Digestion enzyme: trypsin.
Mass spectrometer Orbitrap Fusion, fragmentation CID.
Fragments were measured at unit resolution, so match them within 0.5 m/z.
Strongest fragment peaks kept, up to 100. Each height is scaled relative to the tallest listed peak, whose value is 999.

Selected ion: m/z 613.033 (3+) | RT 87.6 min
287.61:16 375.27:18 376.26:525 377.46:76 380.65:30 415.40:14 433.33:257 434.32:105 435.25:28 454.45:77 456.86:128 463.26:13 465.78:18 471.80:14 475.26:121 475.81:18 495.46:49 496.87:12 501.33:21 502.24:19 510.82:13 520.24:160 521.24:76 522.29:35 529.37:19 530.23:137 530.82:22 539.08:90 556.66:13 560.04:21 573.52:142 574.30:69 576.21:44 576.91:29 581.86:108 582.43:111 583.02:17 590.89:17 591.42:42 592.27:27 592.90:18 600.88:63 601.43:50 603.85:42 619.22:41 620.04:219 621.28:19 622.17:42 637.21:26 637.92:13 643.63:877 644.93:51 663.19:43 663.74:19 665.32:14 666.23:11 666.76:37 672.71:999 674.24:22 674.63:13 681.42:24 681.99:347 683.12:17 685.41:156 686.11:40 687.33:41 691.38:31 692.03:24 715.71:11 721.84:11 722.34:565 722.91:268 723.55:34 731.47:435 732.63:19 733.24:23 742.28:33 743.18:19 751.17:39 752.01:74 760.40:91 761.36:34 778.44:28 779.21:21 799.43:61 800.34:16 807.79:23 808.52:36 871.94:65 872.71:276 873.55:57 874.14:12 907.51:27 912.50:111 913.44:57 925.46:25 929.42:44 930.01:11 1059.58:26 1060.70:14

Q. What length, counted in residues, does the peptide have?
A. 12 residues in total.

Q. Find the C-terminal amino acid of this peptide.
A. Lysine, written K.

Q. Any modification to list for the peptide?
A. Yes; a TMT 6/10/11-plex tag on the N-terminus and a TMT 6/10/11-plex tag on K12.

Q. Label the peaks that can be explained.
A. 376.26 is y1 | 475.26 is y2 | 691.38 is y4 | 778.44 is y5 | 925.46 is y6 | 520.24 is y7²⁺ | 799.43 is b5 | 912.50 is b6 | 456.86 is b6²⁺ | 1059.58 is b7 | 530.23 is b7²⁺ | 681.99 is b10²⁺ | 731.47 is b11²⁺ | 760.40 is y5-H2O | 672.71 is b10-H2O²⁺ | 722.34 is b11-H2O²⁺ | 800.34 is b5 13C | 913.44 is b6 13C | 1060.70 is b7 13C

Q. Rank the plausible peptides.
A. (tmt)-DIIDILFSDTVK(tmt)
Probability: 99%

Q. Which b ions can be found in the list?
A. b5, b6, b7, b10 and b11.